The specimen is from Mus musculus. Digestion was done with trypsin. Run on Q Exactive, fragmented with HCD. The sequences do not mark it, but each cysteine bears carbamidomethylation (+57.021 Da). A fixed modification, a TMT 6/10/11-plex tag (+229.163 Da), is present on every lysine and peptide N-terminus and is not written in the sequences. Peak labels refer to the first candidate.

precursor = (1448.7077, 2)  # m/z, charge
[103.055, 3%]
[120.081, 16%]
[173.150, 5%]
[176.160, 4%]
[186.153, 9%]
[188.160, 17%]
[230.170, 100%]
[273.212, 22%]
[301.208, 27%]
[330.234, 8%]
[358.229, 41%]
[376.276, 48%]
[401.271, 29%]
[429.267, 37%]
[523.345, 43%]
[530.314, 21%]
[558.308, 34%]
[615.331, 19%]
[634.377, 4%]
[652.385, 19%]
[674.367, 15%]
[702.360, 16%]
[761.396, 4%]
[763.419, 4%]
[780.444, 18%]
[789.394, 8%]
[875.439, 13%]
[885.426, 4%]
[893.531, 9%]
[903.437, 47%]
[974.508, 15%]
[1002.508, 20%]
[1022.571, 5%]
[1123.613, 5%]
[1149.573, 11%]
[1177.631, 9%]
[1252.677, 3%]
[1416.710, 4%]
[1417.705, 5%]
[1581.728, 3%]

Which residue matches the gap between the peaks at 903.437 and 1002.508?
A gap of 99.071 fits valine (V), residue mass 99.068.

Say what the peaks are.
376.276 y1, 523.345 y2, 652.385 y3, 780.444 y4, 893.531 y5, 1022.571 y6, 1123.613 y7, 301.208 b1, 358.229 b2, 429.267 b3, 558.308 b4, 615.331 b5, 702.360 b6, 789.394 b7, 903.437 b8, 1002.508 b9, 1149.573 b10, 634.377 y3-H2O, 763.419 y4-NH3, 885.426 b8-H2O, 1581.728 b14-CH4SO, 273.212 a1, 330.234 a2, 401.271 a3, 530.314 a4, 674.367 a6, 761.396 a7, 875.439 a8, 974.508 a9, 1416.710 precursor-CH4SO(2+), 120.081 imm. F, 230.170 intact tag

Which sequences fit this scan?
AGAEGSSNVFSM(ox)FDQTQ(deam)IQEFK
Chance of being right: 0.99
Alternative assignments: -

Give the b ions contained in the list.
b1, b2, b3, b4, b5, b6, b7, b8, b9 and b10.

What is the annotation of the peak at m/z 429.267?
It is b3 at m/z 429.267: the first 3 residues (AGA), charge 1+.